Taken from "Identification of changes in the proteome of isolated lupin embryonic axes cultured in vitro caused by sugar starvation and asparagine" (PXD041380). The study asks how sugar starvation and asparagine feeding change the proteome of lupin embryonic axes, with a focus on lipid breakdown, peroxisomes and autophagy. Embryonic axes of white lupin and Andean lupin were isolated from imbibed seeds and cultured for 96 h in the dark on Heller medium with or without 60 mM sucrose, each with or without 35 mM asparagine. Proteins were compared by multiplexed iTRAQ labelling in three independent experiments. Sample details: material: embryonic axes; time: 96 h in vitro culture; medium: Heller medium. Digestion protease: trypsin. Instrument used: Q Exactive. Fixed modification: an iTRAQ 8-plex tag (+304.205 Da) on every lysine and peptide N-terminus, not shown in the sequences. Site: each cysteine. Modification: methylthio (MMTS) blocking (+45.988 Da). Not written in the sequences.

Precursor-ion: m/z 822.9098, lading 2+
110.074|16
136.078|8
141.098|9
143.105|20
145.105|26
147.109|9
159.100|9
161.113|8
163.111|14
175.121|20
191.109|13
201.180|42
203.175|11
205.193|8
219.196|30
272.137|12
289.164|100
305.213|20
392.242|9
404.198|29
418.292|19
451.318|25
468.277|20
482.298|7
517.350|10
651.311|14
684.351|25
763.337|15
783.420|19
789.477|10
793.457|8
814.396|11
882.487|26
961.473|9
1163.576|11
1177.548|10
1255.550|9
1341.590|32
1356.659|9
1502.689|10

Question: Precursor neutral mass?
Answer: Evaluating 2 × (m/z − 1.00728) gives 1643.805 Da.

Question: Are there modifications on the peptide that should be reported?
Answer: Yes, deamidation on N9.

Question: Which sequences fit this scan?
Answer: YTDVVPFDN[+0.9840]NR 99%

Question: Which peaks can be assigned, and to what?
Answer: 136.078: imm(Y), 175.121: y1, 272.137: y2-NH3, 289.164: y2, 305.213: cleaved tag, 468.277: b1, 684.351: b3, 763.337: y6, 783.420: b4, 814.396: parent-NH3²⁺, 882.487: b5, 961.473: y8, 1177.548: y10, 1356.659: b9